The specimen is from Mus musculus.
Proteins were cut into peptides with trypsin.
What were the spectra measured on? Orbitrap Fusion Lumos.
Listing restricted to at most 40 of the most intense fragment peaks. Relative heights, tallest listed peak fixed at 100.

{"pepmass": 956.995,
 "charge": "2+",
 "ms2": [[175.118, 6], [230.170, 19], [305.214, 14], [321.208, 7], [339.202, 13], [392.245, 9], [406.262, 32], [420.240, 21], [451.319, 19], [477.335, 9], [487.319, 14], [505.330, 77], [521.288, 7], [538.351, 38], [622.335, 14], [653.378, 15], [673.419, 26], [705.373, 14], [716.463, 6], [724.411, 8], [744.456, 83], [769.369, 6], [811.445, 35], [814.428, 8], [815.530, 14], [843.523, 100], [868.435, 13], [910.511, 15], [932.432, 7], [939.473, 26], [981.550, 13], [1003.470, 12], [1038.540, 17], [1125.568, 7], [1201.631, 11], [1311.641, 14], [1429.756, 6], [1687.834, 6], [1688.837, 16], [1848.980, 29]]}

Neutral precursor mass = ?
Neutral mass = 2 × (m/z − 1.00728) = 1911.975 Da.

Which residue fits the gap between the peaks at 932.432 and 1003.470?
The gap equals 71.038 and corresponds to alanine (A), which has a residue mass of 71.037.

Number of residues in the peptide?
12 residues.

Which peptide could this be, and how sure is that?
1) [TMTpro]-DTTM[Oxidation]YAVSADSK[TMTpro]: confident

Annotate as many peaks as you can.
{"whole tag": 305.21, "a1": 392.25, "b1": 420.24, "y1": 451.32, "b2": 521.29, "y2": 538.35, "b3": 622.34, "y3": 653.38, "b4-64": 705.37, "y4": 724.41, "b4": 769.37, "y5": 811.45, "b5-64": 868.44, "y6": 910.51, "b5": 932.43, "b6-64": 939.47, "y7": 981.55, "b6": 1003.47, "b7-64": 1038.54, "b8-64": 1125.57, "b10-64": 1311.64}

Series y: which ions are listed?
y1, y2, y3, y4, y5, y6 and y7.

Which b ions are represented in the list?
b1, b2, b3, b4, b5 and b6.

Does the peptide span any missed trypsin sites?
There are none.

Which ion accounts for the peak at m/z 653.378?
m/z 653.378 is identified as y3, representing the last 3 residues (DSK), charge 1+.